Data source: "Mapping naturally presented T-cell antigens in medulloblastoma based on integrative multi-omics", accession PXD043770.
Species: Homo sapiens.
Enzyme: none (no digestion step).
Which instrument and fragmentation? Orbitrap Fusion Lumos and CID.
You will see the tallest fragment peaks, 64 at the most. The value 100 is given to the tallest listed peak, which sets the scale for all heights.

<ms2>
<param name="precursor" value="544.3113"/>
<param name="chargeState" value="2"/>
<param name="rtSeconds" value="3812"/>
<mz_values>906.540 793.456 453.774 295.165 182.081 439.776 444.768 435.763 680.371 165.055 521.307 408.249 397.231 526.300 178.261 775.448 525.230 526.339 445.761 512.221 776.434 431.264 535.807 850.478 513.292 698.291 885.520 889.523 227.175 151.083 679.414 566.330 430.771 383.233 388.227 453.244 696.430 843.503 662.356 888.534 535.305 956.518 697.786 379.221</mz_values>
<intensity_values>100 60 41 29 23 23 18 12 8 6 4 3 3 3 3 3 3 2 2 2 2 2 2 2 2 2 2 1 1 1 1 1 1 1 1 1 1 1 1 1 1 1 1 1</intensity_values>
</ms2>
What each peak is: 182.081 is y_1 +Y | 295.165 is y_2 +L | 408.249 is y_3 +L | 885.520 is y_7 | 453.244 is b_4 | 680.371 is b_6 +NL | 793.456 is b_7 +L | 397.231 is b_7^2+ | 906.540 is b_8 +L | 453.774 is b_8^2+ | 662.356 is b_6-H2O | 775.448 is b_7-H2O | 776.434 is b_7-NH3 | 388.227 is b_7-H2O^2+ | 888.534 is b_8-H2O | 444.768 is b_8-H2O^2+ | 535.305 is p-H2O^2+ | 227.175 is internal-LL
Interpretation: TTLHNLLLY
ID confidence: confident, 98%
Formula: C51H82N12O14
Calculated mass: 1086.6073 Da
Intensity explained: 78%
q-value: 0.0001
From protein: Junction plakoglobin (JUP, P14923)
Position in protein: 248-256
Residues the ladder does not order: L3-H4, N5-L6